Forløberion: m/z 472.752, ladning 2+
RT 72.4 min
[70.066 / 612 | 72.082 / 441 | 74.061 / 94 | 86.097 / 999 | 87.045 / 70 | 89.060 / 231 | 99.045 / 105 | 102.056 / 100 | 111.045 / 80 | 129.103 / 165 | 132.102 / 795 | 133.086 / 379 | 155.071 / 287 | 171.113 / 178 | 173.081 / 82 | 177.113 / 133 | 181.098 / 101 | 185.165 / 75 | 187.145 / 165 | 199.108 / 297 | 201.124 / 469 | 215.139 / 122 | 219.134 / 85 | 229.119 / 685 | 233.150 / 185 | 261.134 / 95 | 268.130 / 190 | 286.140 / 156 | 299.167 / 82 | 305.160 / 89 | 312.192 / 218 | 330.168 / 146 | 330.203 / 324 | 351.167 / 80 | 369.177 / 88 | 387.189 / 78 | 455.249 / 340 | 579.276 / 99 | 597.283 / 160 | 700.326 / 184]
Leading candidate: VEGVTEPTI
Match confidence: toss-up, 45%
Not ruled out: VETPTSPTL (toss-up, 40%)
More than one peptide fits the precursor and some of the fragments.
Measured neutral mass: 943.489 Da
Peak labels for the leading candidate: 132.102 (y1), 233.150 (y2), 330.203 (y3), 229.119 (b2), 286.140 (b3), 215.139 (y2-H2O), 312.192 (y3-H2O), 268.130 (b3-H2O), 201.124 (a2), 171.113 (int PT-CO), 181.098 (int PT-H2O), 199.108 (int PT), 330.168 (int VTE), 387.189 (int EGVT), 70.066 (imm(P)), 72.082 (imm(V)), 74.061 (imm(T)), 86.097 (imm(L/I)), 102.056 (imm(E))

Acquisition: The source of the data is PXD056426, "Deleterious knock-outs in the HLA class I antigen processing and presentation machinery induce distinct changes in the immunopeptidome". This sample is of Homo sapiens origin. Experimental condition: strain: HAP1; material: cultured cells; extract: HLA class I immunopeptides (W6/32 immunoprecipitation). The peptides were analyzed without enzymatic digestion. The spectra come from Q Exactive HF, and fragmentation was by HCD.